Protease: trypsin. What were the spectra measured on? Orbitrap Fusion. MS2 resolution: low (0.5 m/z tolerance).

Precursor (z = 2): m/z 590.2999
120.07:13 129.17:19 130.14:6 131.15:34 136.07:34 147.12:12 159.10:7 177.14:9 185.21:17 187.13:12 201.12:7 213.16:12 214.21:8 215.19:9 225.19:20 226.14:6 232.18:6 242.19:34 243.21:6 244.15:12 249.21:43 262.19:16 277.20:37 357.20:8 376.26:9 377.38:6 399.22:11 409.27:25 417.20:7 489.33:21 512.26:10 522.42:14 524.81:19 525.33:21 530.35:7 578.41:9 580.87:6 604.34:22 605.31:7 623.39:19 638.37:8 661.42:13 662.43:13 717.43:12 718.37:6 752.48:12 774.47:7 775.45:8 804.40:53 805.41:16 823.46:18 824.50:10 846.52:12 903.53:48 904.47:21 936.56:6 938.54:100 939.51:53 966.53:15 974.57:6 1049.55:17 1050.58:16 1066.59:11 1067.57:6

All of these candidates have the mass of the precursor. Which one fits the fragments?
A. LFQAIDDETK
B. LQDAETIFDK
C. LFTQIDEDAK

B
Match counts for b and y ions: 3 for A, 12 for B and 4 for C.

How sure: 99%
Peak labels: y1 147.12; y2 262.19; y3 409.27; y4 522.42; y5 623.39; y6 752.48; y7 823.46; y8 938.54; y9 1066.59; b2 242.19; b3 357.20; y1-H2O 129.17; y2-H2O 244.15; y9-NH3 1049.55; b2-NH3 225.19; imm F 120.07; y7+i 824.50; y8+i 939.51; y9+i 1067.57